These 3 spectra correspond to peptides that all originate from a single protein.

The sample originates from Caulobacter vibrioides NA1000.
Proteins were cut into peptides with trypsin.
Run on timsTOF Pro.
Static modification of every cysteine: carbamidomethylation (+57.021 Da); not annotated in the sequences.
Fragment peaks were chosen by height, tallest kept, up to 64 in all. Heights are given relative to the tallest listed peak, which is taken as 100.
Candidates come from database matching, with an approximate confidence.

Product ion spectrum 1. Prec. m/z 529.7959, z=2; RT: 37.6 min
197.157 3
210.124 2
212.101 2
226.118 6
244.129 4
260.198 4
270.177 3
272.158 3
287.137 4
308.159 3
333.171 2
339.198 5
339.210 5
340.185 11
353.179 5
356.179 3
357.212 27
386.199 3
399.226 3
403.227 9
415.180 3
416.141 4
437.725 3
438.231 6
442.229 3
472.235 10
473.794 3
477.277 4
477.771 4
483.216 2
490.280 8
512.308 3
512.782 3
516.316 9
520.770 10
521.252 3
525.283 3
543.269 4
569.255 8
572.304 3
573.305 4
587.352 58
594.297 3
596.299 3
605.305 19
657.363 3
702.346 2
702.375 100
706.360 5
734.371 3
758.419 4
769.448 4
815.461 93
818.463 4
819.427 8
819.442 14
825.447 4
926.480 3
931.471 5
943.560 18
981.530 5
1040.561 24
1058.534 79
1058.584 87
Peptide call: DKLDAIVER
Reliability: 0.99
Ion assignments:
* 226.118 = b2-H2O
* 244.129 = b2
* 287.137 = y2-NH3
* 339.198 = b3-H2O
* 340.185 = b3-NH3
* 357.212 = b3
* 386.199 = y3-NH3
* 399.226 = y7-H2O++
* 403.227 = y3
* 472.235 = b4
* 516.316 = y4
* 543.269 = b5
* 587.352 = y5
* 702.375 = y6
* 815.461 = y7
* 943.560 = y8
* 1058.584 = precursor

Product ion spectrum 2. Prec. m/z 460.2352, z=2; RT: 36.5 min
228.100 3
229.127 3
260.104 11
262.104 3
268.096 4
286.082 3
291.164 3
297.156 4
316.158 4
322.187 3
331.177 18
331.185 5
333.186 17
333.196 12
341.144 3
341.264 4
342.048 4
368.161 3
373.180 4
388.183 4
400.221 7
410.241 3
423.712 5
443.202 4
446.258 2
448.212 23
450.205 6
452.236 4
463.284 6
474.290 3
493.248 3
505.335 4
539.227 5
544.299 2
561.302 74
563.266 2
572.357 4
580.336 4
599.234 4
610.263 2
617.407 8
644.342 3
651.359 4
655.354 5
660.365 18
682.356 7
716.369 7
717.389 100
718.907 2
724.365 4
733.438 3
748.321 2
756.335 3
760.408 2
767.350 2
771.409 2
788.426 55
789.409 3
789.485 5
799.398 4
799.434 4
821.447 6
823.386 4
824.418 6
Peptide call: MAGVLDSAR
Reliability: 0.99
Ion assignments:
* 229.127 = y2-NH3
* 260.104 = b3
* 316.158 = y3-NH3
* 333.186 = y3
* 448.212 = y4
* 561.302 = y5
* 660.365 = y6
* 717.389 = y7
* 771.409 = y8-NH3
* 788.426 = y8

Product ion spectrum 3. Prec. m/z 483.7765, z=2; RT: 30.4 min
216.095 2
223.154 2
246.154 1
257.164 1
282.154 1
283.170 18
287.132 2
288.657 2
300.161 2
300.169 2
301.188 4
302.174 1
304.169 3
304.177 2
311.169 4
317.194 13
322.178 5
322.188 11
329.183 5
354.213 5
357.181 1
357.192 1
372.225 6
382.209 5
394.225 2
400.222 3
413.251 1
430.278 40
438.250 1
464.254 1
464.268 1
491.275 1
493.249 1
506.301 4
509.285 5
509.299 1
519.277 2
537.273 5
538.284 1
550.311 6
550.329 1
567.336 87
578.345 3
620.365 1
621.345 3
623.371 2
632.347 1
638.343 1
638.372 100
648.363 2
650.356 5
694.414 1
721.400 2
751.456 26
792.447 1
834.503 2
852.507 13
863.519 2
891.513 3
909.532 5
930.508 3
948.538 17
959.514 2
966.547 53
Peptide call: GGTLAHIAAR
Reliability: 0.99
Ion assignments:
* 216.095 = b3
* 246.154 = y2
* 300.169 = y3-NH3
* 301.188 = a4
* 311.169 = b4-H2O
* 317.194 = y3
* 322.188 = internal LAH
* 329.183 = b4
* 372.225 = a5
* 382.209 = b5-H2O
* 400.222 = b5
* 413.251 = y4-NH3
* 430.278 = y4
* 509.285 = a6
* 519.277 = b6-H2O
* 537.273 = b6
* 550.311 = y5-NH3
* 567.336 = y5
* 621.345 = y6-NH3
* 632.347 = b7-H2O
* 638.372 = y6
* 650.356 = b7
* 721.400 = b8
* 751.456 = y7
* 792.447 = b9
* 834.503 = y8-H2O
* 852.507 = y8
* 891.513 = y9-H2O
* 909.532 = y9
* 966.547 = precursor

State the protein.
Malate dehydrogenase (mdh, B8GVT2).

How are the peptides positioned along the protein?
GGTLAHIAAR (15-24), MAGVLDSAR (144-152), DKLDAIVER (206-214).

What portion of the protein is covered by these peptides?
In residues: 28 of 320, or 9%.